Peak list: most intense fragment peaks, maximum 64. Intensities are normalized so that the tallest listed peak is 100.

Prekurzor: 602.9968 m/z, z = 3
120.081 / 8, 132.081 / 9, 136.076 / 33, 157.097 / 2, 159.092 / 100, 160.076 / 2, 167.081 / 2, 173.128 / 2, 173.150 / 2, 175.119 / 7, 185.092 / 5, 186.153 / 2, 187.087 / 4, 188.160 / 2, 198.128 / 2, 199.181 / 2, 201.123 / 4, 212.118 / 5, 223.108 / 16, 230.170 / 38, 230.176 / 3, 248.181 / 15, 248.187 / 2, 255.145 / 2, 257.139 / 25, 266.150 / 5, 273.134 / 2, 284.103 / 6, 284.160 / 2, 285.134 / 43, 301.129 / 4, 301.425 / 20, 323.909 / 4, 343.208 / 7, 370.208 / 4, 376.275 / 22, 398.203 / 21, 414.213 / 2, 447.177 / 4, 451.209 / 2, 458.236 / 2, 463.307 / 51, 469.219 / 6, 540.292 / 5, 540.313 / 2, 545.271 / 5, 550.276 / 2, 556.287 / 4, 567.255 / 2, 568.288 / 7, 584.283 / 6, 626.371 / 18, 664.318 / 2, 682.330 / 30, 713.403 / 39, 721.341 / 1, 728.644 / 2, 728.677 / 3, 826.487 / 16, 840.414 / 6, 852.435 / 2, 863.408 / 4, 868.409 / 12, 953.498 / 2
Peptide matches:
1. HFPSVNWLISYSK[TMT6plex]: confident
Modified residues: a TMT 6/10/11-plex tag on K13
Elemental formula: C84[13C]4H128N19[15N]O21
Calculated monoisotopic mass: 1805.9667 Da
Matched intensity: 78%
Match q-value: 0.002
Source protein: V-type proton ATPase catalytic subunit A (Atp6v1a, P50516)
Protein's organism: Mus musculus
Residues the ladder does not order: H1-F2, P3-S4
Annotated peaks:
- 376.275: y1
- 463.307: y2
- 626.371: y3
- 713.403: y4
- 826.487: y5
- 285.134: b2
- 469.219: b4
- 568.288: b5
- 682.330: b6
- 868.409: b7
- 451.209: b4-H2O
- 550.276: b5-H2O
- 664.318: b6-H2O
- 257.139: a2
- 540.292: a5
- 840.414: a7
- 157.097: internal PS-CO
- 167.081: internal PS-H2O
- 173.128: internal IS-CO
- 185.092: internal PS
- 201.123: internal IS
- 266.150: internal PSV-H2O
- 273.134: internal NW-CO
- 284.160: internal PSV
- 301.129: internal NW
- 398.203: internal PSVN
- 414.213: internal NWL
- 584.283: internal PSVNW
- 120.081: Imm-F
- 136.076: Imm-Y
- 159.092: Imm-W
- 230.170: whole tag

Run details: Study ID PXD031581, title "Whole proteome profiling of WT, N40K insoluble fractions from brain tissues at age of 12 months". The sample was prepared from Mus musculus. Recorded for this sample: run type: fraction series; material: hippocampus; time: 12 months of age; extract: RIPA-insoluble fraction (8 M urea, 2% SDS); tmt mix: wild type and N40K transgenic; fraction: 30. Proteolysis: trypsin. Recorded with HCD fragmentation (instrument: Q Exactive HF).